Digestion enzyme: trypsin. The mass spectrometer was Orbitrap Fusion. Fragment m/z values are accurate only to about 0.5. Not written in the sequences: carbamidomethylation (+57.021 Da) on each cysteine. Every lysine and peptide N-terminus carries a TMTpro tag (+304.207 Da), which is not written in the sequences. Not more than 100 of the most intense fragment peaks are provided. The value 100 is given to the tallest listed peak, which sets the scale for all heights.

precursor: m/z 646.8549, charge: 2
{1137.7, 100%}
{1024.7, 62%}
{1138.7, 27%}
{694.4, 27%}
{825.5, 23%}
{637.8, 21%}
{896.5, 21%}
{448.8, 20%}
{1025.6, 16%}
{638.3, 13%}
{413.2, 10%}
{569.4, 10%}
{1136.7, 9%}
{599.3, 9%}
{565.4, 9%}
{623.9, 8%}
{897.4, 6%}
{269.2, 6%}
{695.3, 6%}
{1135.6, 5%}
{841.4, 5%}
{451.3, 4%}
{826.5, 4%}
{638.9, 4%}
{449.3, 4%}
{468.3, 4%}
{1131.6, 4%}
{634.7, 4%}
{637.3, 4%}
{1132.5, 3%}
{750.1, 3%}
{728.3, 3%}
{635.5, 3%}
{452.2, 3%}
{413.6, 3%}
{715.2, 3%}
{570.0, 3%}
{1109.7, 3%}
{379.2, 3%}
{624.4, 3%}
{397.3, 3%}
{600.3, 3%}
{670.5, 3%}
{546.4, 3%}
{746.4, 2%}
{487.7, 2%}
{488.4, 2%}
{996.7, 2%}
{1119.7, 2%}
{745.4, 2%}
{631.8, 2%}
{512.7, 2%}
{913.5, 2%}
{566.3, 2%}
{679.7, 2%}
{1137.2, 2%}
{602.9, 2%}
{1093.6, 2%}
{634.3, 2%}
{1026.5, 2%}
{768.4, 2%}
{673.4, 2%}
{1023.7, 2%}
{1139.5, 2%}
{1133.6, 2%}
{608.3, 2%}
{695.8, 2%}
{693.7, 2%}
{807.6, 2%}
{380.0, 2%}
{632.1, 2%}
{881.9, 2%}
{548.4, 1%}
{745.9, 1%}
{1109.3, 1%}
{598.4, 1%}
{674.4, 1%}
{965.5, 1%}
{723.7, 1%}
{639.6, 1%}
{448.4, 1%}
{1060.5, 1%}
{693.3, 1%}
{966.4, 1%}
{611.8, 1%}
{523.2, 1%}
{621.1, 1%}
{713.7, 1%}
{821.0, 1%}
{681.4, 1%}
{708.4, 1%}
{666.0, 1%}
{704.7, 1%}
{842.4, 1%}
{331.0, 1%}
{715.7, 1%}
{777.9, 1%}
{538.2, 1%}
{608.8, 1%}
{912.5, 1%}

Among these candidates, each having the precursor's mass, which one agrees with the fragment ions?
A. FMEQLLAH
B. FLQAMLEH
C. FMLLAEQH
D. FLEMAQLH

D, which is FLEMAQLH. Ion types: b and y; matched: 3 for A, 7 for B, 4 for C and 13 for D.

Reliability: 0.99
Marked peaks: 269.2: y2 +LH, 397.3: y3 +Q, 468.3: y4 +A, 599.3: y5 +M, 728.3: y6 +E, 841.4: y7 +L, 565.4: b2 +FL, 694.4: b3 +E, 825.5: b4 +M, 896.5: b5 +A, 1024.7: b6 +Q, 1137.7: b7 +L, 379.2: y3-H2O, 451.3: y4-NH3, 1119.7: b7-H2O, 996.7: a6, 1109.7: a7, 637.8: precursor-H2O^2+, 566.3: b2 isotope, 600.3: y5 isotope, 695.3: b3 isotope, 826.5: b4 isotope, 842.4: y7 isotope, 897.4: b5 isotope, 1025.6: b6 isotope, 1138.7: b7 isotope